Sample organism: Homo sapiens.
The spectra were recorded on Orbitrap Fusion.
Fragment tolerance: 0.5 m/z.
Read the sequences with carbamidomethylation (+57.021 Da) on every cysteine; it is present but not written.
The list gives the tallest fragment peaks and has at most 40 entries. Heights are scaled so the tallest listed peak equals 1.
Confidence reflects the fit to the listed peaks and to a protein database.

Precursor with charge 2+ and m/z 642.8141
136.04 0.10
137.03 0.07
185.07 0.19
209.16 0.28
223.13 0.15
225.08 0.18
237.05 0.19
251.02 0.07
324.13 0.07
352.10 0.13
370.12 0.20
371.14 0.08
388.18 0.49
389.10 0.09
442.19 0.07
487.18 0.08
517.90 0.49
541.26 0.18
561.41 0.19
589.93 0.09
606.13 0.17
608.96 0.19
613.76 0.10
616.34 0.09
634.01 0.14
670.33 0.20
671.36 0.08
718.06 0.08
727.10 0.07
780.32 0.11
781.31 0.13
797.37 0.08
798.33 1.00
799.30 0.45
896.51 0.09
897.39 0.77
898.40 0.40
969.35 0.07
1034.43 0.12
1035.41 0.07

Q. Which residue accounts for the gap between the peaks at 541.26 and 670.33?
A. A difference of 129.07 is observed; it matches glutamate (E), residue mass 129.04.

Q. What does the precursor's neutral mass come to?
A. Subtract 1.00728 from the m/z and multiply the result by 2: 1283.614 Da.

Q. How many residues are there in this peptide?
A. Residue count: 10.

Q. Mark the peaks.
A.
mz,ion
185.07,y1
442.19,y3
541.26,y4
670.33,y5
798.33,y6
897.39,y7
1034.43,y8
517.90,y8^2
561.41,y9^2
251.02,b2
388.18,b3
487.18,b4
780.32,y6-18
781.31,y6-17
370.12,b3-18
223.13,a2
634.01,precursor-18^2
389.10,b3 isotope
671.36,y5 isotope
799.30,y6 isotope
898.40,y7 isotope
1035.41,y8 isotope

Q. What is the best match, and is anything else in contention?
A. YSHVQEVQER[Label:13C(6)15N(4)] (prob. 99%)